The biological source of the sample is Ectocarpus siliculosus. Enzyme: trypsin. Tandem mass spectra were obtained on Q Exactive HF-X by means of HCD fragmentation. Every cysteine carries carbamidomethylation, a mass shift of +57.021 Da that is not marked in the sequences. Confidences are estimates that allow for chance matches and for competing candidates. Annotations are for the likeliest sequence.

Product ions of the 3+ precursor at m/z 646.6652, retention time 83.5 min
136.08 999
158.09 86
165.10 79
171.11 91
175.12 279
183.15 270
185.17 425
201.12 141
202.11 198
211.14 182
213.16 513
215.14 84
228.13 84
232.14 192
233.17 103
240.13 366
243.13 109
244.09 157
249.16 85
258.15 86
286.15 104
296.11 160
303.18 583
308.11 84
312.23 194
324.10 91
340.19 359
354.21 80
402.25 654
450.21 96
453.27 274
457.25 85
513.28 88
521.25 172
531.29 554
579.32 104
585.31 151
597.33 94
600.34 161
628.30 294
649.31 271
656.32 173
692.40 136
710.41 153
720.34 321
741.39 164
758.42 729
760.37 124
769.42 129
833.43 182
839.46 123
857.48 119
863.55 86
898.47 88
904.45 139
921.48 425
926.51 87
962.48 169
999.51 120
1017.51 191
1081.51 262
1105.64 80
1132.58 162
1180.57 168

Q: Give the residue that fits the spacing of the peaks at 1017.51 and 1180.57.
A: The residue matching the gap of 163.06 is tyrosine (Y), residue mass 163.06.

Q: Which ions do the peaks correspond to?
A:
| m/z | ion |
|---|---|
| 175.12 | y_1 +R |
| 232.14 | y_2 +G |
| 303.18 | y_3 +A |
| 402.25 | y_4 +V |
| 531.29 | y_5 +E |
| 758.42 | y_7 +LN |
| 921.48 | y_8 +Y |
| 1081.51 | y_9 +C |
| 258.15 | b_2 +EK |
| 597.33 | b_5 +PLE |
| 710.41 | b_6 +L |
| 857.48 | b_7 +F |
| 1017.51 | b_8 +C |
| 1180.57 | b_9 +Y |
| 158.09 | y_1-17 |
| 286.15 | y_3-17 |
| 513.28 | y_5-18 |
| 628.30 | y_6-17 |
| 741.39 | y_7-17 |
| 904.45 | y_8-17 |
| 240.13 | b_2-18 |
| 579.32 | b_5-18 |
| 692.40 | b_6-18 |
| 839.46 | b_7-18 |
| 999.51 | b_8-18 |
| 760.37 | b_12-17(2+) |
| 171.11 | int. VA |
| 183.15 | int. PL-28 |
| 211.14 | int. PL |
| 215.14 | int. LE-28 |
| 228.13 | int. LN |
| 243.13 | int. LE |
| 244.09 | int. NE |
| 296.11 | int. CY-28 |
| 308.11 | int. FC |
| 324.10 | int. CY |
| 340.19 | int. PLE |
| 453.27 | int. PLEL |
| 600.34 | int. PLELF |
| 136.08 | Imm-Y |

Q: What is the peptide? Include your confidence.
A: EKPLELFCYLNEVAGR - confident, 99%
Probably co-isolated: LVVIGGGPIGLELAQAM(+15.99)QR/3 at m/z 646.70, with b_2 213.16, b_3 312.23, y_3 450.21, y_4 521.25, y_5 649.31, y_6 720.34, y_7 833.43, y_8 962.48, y_10 1132.58